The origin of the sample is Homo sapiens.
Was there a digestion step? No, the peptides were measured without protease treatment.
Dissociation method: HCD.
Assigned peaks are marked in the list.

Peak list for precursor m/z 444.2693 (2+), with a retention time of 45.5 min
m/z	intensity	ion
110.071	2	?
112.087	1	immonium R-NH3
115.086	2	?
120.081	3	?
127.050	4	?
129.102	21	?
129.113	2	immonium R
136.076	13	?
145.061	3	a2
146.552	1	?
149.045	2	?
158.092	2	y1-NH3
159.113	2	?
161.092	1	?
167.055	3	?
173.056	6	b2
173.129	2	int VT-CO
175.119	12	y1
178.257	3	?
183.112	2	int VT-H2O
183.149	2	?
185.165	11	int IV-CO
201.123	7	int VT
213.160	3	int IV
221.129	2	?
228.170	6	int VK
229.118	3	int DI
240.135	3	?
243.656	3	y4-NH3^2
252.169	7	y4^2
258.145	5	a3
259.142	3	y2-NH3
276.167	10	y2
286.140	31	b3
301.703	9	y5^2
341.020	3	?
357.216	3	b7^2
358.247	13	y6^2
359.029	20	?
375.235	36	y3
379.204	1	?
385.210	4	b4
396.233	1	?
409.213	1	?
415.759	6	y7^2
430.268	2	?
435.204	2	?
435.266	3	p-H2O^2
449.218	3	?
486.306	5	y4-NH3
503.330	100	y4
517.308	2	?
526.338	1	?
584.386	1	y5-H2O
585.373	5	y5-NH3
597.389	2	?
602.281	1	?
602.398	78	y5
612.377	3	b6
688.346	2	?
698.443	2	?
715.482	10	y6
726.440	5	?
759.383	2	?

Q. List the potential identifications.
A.
* GDIVKVTR, confident